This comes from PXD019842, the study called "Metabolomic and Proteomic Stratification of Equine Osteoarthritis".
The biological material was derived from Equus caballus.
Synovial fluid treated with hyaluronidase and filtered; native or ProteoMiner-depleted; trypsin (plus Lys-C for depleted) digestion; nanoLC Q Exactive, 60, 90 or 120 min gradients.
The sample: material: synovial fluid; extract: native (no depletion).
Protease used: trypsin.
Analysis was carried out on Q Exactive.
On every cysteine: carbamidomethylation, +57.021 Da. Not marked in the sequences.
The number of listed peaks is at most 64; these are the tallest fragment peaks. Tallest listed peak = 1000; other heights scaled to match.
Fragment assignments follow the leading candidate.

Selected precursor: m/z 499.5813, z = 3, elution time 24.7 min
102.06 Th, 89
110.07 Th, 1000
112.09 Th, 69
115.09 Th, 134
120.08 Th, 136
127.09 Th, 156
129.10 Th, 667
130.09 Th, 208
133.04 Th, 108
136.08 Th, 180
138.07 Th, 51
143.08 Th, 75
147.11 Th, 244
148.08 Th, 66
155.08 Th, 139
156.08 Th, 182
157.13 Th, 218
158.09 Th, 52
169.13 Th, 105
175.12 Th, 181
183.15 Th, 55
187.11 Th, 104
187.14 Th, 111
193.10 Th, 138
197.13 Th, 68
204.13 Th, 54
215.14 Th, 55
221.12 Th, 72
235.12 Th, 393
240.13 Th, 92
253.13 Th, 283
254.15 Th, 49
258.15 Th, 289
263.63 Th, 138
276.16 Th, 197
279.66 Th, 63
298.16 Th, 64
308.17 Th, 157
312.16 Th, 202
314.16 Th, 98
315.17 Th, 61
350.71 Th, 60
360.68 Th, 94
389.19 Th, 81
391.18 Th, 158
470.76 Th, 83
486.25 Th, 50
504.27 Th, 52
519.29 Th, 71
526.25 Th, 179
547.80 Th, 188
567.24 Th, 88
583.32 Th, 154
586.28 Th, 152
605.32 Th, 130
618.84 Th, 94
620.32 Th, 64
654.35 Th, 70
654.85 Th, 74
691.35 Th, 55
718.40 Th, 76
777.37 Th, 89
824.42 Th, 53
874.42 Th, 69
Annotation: 156.08 is y1 +H; 253.13 is y2 +P; 567.24 is y5 +GPC; 777.37 is y7 +PL; 389.19 is y7++; 874.42 is y8 +P; 486.25 is y9++ +P; 235.12 is b2 +HP; 526.25 is b5 +PHG; 263.63 is b5++; 312.16 is b6++ +P; 360.68 is b7++ +P; 138.07 is y1-H2O; 314.16 is b3-H2O; 110.07 is H immonium; 133.04 is C(cam) immonium
Best candidate: HPPHGPPPLGPCPH
Match probability: 99%
Elemental formula: C68H97N21O16S
Calculated monoisotopic mass: 1495.7143 Da
Intensity explained: 35%
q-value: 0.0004
Protein match: Histidine-rich glycoprotein (hrg, A0A915VF08)
Taxon: Equus caballus
Measured neutral mass: 1495.722 Da
Residues whose order the peaks leave open: H1-P2, P3-G5, P8-L9, G10-C12